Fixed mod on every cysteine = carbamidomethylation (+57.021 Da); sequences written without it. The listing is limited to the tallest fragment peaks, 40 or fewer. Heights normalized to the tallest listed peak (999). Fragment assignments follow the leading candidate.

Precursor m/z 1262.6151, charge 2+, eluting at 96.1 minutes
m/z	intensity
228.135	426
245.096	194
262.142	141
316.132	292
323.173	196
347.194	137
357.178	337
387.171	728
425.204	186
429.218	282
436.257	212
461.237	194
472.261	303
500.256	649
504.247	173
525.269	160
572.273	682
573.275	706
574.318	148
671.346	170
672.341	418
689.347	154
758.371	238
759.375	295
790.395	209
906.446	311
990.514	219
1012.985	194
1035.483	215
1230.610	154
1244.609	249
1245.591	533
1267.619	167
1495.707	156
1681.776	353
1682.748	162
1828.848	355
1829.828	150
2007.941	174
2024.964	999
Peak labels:
* 347.194 = y3
* 461.237 = y4
* 574.318 = y5
* 689.347 = y6
* 790.395 = y7
* 990.514 = y9
* 1267.619 = y12
* 1495.707 = y14
* 1681.776 = y16
* 1828.848 = y17
* 2024.964 = y19
* 1012.985 = y19(2+)
* 429.218 = b4
* 500.256 = b5
* 2007.941 = y19-NH3
* 436.257 = b5-CH4SO
* 472.261 = a5
* 1230.610 = precursor-CH4SO(2+)
* 316.132 = internal PM[+15.9949]A
* 387.171 = internal PM[+15.9949]AA
Match: IPM[+15.9949]AAPVFGENNGGYSLTDLNAEK - 0.90
Mods: oxidation on M3
Chemical formula: C110H170N28O38S
Calculated mass: 2523.1952 Da
Bonds covered: 12 of 23
Neutral mass: 2523.216 Da
Order not fixed by the main ion series: I1-A4, P6-V7, G9-E10, G13-Y15, S16-L17, A22-K24

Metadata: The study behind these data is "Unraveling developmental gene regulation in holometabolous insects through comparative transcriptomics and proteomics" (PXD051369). The sample was sourced from Bombyx mori. Sample conditions: material: whole animal; time: pupa, day 3 post-pupation; stage: pupa. Digested with trypsin. How were the spectra acquired? On Orbitrap Exploris 480, using HCD.